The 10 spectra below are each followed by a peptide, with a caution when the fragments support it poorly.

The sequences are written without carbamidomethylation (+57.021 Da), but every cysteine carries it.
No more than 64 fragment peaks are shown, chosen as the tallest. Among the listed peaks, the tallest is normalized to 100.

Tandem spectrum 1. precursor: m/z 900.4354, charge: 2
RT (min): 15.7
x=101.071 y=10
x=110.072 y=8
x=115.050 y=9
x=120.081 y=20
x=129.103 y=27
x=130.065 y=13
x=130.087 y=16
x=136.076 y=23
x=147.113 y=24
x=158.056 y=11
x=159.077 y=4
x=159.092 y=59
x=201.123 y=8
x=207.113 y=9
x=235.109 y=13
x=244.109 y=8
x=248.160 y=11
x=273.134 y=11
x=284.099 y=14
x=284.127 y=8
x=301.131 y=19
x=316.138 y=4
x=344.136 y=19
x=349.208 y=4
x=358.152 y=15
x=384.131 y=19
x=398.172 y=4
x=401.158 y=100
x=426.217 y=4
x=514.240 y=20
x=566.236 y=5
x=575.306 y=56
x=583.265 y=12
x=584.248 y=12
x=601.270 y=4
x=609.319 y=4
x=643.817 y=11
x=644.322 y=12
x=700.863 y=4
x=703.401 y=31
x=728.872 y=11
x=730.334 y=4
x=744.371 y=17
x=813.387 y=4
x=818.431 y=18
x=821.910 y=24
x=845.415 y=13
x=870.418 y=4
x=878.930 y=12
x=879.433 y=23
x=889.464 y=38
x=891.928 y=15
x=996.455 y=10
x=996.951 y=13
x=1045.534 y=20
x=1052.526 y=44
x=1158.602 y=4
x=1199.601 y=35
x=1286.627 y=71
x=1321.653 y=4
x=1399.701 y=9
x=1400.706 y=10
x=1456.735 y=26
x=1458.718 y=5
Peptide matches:
1. [Carbamyl]-NWGLSFYADKPETTK 0.99
PTMs: carbamylation on the N-terminus
Neutral mass: 1798.856 Da
Residues whose order the peaks leave open: P11-E12
Fragment ions: imm F at 120.081, y1-18 at 129.103, y1-17 at 130.087, imm Y at 136.076, y1 at 147.113, b1 at 158.056, imm W at 159.092, int LS at 201.123, int SF-28 at 207.113, int SF at 235.109, int WG at 244.109, y2 at 248.160, a2 at 316.138, b2 at 344.136, y3 at 349.208, b3-17 at 384.131, int SFY at 398.172, b3 at 401.158, b4 at 514.240, y5 at 575.306, b5-18 at 583.265, b5-17 at 584.248, b5 at 601.270, y11^2 at 643.817, y11^2 13C at 644.322, y6 at 703.401, y13^2 at 728.872, b6-18 at 730.334, y14-17^2 at 813.387, y7 at 818.431, y14^2 at 821.910, y8 at 889.464, prec-17^2 at 891.928, y9 at 1052.526, y10 at 1199.601, y11 at 1286.627, y12 at 1399.701, y12 13C at 1400.706, y13 at 1456.735

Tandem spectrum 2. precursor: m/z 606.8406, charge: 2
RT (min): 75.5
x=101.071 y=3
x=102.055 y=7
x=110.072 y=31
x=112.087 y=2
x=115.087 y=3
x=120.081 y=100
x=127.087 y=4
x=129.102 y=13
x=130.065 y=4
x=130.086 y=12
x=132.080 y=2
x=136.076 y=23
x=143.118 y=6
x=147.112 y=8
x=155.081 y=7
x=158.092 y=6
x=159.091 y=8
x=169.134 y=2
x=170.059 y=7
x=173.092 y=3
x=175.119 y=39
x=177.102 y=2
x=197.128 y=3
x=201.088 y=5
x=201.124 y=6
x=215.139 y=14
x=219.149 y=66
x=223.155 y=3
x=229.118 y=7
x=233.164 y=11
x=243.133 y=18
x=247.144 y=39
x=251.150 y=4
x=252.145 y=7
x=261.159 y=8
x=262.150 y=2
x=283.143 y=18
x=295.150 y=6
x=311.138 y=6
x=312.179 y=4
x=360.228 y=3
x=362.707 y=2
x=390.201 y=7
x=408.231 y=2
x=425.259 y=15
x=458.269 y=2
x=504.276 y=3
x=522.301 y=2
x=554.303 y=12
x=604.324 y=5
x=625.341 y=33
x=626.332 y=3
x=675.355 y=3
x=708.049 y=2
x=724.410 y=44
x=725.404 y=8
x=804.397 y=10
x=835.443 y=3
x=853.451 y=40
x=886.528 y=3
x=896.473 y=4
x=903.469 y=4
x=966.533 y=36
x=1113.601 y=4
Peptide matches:
1. VFLEVAELHR 0.99
PTMs: none
Neutral mass: 1211.667 Da
Residues whose order the peaks leave open: none
Fragment ions: imm E at 102.055, imm H at 110.072, imm R-17 at 112.087, imm F at 120.081, y1-17 at 158.092, int AE-28 at 173.092, y1 at 175.119, int AE at 201.088, int EV-28 at 201.124, int LE-28 at 215.139, a2 at 219.149, int LH-28 at 223.155, int EV at 229.118, int FL-28 at 233.164, int LE at 243.133, b2 at 247.144, int LH at 251.150, int FL at 261.159, y2-17 at 295.150, y2 at 312.179, b3 at 360.228, y6^2 at 362.707, int FLE at 390.201, y3-17 at 408.231, y3 at 425.259, y4 at 554.303, y5 at 625.341, y6 at 724.410, y7-18 at 835.443, y7 at 853.451, y8 at 966.533, y9 at 1113.601

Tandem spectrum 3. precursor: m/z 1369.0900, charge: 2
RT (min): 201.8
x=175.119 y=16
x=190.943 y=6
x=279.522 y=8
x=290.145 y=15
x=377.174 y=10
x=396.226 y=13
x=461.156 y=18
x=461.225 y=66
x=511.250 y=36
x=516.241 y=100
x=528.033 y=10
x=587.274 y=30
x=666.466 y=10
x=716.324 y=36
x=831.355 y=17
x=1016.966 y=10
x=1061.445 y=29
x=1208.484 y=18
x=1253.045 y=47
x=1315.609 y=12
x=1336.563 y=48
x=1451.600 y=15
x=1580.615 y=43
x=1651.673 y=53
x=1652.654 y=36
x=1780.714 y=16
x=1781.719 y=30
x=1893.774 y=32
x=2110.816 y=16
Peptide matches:
1. GSSPGIQDTLEAEDGAFETDEAPEDR with an M+1 precursor 0.90
PTMs: none
Neutral mass: 2736.165 Da (M+1 peak)
Residues whose order the peaks leave open: G1-S3, P4-T9, G15-A16, E18-T19, P23-E24
Fragment ions: y1 at 175.119, y2 at 290.145, int PGIQ at 396.226, int PGIQD at 511.250, y4 at 516.241, y5 at 587.274, y6 at 716.324, y7 at 831.355, y9 at 1061.445, y10 at 1208.484, y23^2 at 1253.045, y12 at 1336.563, y13 at 1451.600, y14 at 1580.615, y15 at 1651.673, y16 at 1780.714, y16 13C at 1781.719, y17 at 1893.774

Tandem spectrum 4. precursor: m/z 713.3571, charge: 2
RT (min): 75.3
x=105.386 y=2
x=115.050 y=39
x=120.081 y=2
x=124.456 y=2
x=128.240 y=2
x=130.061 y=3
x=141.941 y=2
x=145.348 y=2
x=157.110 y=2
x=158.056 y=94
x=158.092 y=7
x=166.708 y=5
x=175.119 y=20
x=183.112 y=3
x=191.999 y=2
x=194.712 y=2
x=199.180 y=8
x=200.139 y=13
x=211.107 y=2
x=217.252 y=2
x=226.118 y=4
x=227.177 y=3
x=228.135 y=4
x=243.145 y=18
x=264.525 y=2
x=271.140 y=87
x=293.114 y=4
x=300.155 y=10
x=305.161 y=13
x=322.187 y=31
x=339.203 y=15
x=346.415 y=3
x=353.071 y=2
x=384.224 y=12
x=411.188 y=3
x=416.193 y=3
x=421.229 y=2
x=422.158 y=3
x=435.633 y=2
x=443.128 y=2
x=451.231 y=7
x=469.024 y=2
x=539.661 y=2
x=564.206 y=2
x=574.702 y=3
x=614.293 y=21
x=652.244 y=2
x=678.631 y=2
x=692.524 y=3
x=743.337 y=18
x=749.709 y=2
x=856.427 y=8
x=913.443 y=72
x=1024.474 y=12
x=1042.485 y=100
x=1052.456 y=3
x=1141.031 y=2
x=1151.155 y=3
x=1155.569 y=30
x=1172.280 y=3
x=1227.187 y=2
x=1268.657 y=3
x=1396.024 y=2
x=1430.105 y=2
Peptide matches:
1. [Carbamyl]-NLIEGLEYEFR 0.99
PTMs: carbamylation on the N-terminus
Neutral mass: 1424.700 Da
Residues whose order the peaks leave open: none
Fragment ions: imm F at 120.081, a1 at 130.061, y1-18 at 157.110, b1 at 158.056, y1-17 at 158.092, y1 at 175.119, int LI-28 at 199.180, int LI at 227.177, a2 at 243.145, b2 at 271.140, int EY at 293.114, int IEG at 300.155, y2-17 at 305.161, y2 at 322.187, b3 at 384.224, int EYE at 422.158, y3 at 451.231, y4 at 614.293, y5 at 743.337, y6 at 856.427, y7 at 913.443, y8-18 at 1024.474, y8 at 1042.485, y9 at 1155.569, y10 at 1268.657

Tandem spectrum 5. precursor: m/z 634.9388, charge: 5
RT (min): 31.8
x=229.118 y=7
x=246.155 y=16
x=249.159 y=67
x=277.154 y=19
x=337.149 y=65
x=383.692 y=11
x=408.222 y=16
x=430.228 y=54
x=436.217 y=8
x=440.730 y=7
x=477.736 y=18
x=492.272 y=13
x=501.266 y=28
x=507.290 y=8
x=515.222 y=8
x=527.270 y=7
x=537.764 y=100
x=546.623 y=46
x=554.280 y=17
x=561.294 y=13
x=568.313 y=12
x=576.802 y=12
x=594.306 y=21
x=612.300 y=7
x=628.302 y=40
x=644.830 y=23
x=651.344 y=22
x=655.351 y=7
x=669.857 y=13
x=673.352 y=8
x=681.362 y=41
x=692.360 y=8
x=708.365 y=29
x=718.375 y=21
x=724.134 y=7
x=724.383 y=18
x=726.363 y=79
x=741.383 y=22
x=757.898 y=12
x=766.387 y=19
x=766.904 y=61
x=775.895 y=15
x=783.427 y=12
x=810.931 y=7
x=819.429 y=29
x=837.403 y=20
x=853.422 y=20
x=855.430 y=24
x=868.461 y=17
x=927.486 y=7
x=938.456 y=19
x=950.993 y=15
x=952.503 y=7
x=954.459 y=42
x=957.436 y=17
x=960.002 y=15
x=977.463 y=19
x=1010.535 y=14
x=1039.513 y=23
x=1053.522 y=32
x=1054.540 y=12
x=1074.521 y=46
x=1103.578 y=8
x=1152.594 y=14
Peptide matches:
1. YLKYSKNILDRQDPPSVVVTSHQAPGEK with an M+1 precursor 0.90
PTMs: none
Neutral mass: 3169.658 Da (M+1 peak)
Residues whose order the peaks leave open: Y1-L2, K3-Y4, N7-D13, H22-Q23, P25-K28
Fragment ions: int LD at 229.118, a2 at 249.159, b2 at 277.154, y7^2 at 383.692, y4 at 430.228, b7-17^2 at 440.730, y9^2 at 477.736, y5 at 501.266, int KYSK at 507.290, int DRQD at 515.222, y10^2 at 527.270, b13^3 at 546.623, b4 at 568.313, y11^2 at 576.802, y6-17 at 612.300, b5 at 655.351, y13^2 at 669.857, b17^3 at 673.352, y14^2 at 718.375, y15-18^2 at 757.898, y7 at 766.387, y15^2 at 766.904, b6 at 783.427, b13-17^2 at 810.931, b13^2 at 819.429, y8 at 853.422, b16-18^2 at 950.993, y9 at 954.459, b16^2 at 960.002, y10 at 1053.522, y11 at 1152.594

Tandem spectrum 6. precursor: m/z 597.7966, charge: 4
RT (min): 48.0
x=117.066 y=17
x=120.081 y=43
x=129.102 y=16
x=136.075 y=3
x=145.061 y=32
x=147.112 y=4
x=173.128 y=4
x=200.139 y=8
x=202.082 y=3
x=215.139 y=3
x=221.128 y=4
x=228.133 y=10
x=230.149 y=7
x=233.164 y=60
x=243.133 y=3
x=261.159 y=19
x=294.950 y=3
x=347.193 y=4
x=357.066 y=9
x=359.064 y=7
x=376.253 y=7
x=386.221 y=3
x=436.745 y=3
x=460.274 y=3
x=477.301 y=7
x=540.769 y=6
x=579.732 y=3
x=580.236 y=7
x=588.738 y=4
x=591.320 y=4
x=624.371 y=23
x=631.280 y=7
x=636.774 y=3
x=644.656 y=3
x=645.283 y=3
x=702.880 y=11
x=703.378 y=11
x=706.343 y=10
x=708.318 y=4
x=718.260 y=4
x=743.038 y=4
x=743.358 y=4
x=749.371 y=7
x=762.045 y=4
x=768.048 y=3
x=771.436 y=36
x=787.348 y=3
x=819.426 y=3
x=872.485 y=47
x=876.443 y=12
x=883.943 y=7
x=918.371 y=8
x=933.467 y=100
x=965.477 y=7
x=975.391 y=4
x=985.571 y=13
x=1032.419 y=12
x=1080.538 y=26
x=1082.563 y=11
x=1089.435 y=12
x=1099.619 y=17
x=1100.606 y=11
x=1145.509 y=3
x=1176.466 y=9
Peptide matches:
1. SGGGTVYHDMGNINLTFFTTKK 0.99
PTMs: none
Neutral mass: 2387.157 Da
Residues whose order the peaks leave open: S1-G2, G4-V6, H8-N12, T20-K21
Fragment ions: a2 at 117.066, imm F at 120.081, y1-18 at 129.102, imm Y at 136.075, b2 at 145.061, y1 at 147.112, int NI-28 at 200.139, b3 at 202.082, int LT at 215.139, int NI at 228.133, y4-18^2 at 230.149, y3 at 376.253, y6^2 at 386.221, y7^2 at 436.745, y4-17 at 460.274, y4 at 477.301, b12-18^2 at 579.732, b12^2 at 588.738, y5 at 624.371, b13-17^2 at 636.774, b13^2 at 645.283, y6 at 771.436, y7 at 872.485, y15^2 at 883.943, y16^2 at 965.477, y8 at 985.571, y9 at 1099.619, b12 at 1176.466

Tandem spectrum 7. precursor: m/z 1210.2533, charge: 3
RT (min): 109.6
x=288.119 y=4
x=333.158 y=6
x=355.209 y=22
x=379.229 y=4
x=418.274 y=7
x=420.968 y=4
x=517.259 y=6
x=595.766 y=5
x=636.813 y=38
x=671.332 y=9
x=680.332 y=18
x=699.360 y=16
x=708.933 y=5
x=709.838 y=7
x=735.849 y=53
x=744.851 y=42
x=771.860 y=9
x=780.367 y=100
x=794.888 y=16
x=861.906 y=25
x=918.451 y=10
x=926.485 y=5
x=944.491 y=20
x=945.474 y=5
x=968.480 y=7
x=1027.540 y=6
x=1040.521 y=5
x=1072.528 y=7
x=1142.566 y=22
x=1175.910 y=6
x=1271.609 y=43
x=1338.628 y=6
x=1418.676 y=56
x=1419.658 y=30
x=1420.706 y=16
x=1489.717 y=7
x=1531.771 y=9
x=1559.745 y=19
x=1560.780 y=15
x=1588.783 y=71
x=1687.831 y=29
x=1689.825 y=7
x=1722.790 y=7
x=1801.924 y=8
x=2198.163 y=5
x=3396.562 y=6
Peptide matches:
1. [Acetyl]-FQSSAVMALQEACEAYLVGLFEDTNLCAIHAK 0.90
PTMs: acetylation on the N-terminus
Neutral mass: 3627.738 Da
Residues whose order the peaks leave open: F1-L17, N25-L26, C27-I29, H30-K32
Fragment ions: y3 at 355.209, y6 at 699.360, y12^2 at 709.838, y14^2 at 794.888, y8 at 926.485, y9 at 1027.540, y10 at 1142.566, y11 at 1271.609, y12 at 1418.676, y13 at 1531.771, y14 at 1588.783, y15 at 1687.831

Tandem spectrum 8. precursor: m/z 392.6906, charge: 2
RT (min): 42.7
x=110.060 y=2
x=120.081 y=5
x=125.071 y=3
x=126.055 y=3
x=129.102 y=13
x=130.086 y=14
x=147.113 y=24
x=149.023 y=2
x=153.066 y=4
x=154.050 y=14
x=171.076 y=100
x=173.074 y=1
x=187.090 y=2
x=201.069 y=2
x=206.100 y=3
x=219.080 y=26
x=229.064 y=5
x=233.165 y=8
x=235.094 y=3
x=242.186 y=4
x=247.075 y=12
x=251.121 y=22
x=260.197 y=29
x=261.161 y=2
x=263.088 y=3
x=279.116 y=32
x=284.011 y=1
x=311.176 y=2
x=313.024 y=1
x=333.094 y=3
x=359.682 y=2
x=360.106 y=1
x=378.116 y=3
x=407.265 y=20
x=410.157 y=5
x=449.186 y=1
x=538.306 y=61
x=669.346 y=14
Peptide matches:
1. N[Deamidated]MMFIK 0.99
PTMs: deamidation on N1
Neutral mass: 783.367 Da
Residues whose order the peaks leave open: none
Fragment ions: imm F at 120.081, y1-18 at 129.102, y1-17 at 130.086, y1 at 147.113, a2 at 219.080, b2-18 at 229.064, int FI-28 at 233.165, int MM-28 at 235.094, y2-18 at 242.186, b2 at 247.075, int MF-28 at 251.121, y2 at 260.197, int FI at 261.161, int MM at 263.088, int MF at 279.116, b3-18 at 360.106, b3 at 378.116, y3 at 407.265, int MMF at 410.157, y4 at 538.306, y5 at 669.346

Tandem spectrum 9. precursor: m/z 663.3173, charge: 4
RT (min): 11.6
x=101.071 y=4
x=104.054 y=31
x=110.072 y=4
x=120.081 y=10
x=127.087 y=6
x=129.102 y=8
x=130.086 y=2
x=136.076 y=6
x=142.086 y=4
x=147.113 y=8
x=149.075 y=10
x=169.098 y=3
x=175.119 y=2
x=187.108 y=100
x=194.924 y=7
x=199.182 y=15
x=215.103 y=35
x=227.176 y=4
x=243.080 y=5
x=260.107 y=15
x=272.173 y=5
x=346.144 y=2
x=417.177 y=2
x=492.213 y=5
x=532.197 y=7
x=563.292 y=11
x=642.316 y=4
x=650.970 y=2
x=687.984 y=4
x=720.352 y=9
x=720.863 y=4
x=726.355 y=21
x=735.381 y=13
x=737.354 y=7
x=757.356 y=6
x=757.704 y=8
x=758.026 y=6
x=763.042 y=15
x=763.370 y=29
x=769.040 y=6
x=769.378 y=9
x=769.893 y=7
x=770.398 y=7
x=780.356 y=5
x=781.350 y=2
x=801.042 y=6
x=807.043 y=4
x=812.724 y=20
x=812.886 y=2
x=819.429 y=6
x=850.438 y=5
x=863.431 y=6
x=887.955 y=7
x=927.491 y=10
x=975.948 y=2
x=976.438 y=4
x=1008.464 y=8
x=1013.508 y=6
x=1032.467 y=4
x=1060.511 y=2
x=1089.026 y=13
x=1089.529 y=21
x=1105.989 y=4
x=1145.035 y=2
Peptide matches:
1. DVMQGTDEHVVCKVQHPN[Deamidated]GNKEK 0.60
2. DVMQGTDEHVVCKVQHPNGN[Deamidated]KEK 0.15
3. DVMQGTDEHVVCKVQ[Deamidated]HPNGNKEK 0.15
These differ only in where the modification sits.
Neutral mass: 2649.240 Da
Fragment ions (first sequence): imm Q at 101.071, imm M at 104.054, imm H at 110.072, y1-18 at 129.102, y1-17 at 130.086, y1 at 147.113, a2 at 187.108, b2 at 215.103, int MQ at 260.107, b3 at 346.144, y12^2 at 720.352, y19^3 at 726.355, y20^3 at 769.040, y7-18 at 769.378, y13^2 at 769.893, y13^2 13C at 770.398, y21^3 at 812.724, y14^2 at 819.429, y15^2 at 887.955, y18^2 at 1060.511, y19^2 at 1089.026, y19^2 13C at 1089.529

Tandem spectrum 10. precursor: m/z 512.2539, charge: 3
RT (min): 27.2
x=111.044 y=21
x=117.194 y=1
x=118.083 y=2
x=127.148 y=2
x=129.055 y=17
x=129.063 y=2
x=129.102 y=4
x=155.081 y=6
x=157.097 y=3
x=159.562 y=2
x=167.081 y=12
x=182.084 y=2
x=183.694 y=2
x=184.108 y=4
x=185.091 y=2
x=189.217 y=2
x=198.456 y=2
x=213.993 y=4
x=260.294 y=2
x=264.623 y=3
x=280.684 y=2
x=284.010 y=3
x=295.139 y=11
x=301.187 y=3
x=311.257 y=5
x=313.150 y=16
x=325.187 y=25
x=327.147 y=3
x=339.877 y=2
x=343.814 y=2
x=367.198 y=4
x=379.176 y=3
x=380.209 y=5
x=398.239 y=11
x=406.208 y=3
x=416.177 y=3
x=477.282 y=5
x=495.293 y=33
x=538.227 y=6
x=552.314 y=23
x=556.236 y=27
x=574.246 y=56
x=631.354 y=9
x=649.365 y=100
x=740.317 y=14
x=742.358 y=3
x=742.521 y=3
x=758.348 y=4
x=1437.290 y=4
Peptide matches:
1. KGDDGTPSQPGPPGPK 0.90
PTMs: none
Neutral mass: 1533.740 Da
Residues whose order the peaks leave open: K1-D4, G5-T6, P7-Q9, G14-K16
Fragment ions: y1-18 at 129.102, int PG at 155.081, int PS-28 at 157.097, int PS-18 at 167.081, int PS at 185.091, int PSQ-18 at 295.139, y3 at 301.187, int PSQ at 313.150, y7^2 at 325.187, b7-18^2 at 327.147, y4 at 398.239, int PGPPG at 406.208, b4 at 416.177, y5 at 495.293, y6 at 552.314, b6-18 at 556.236, b6 at 574.246, y7 at 649.365, b8-18 at 740.317

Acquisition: organism=Homo sapiens. Peptides were produced with trypsin as the protease. Fragmentation was done with HCD.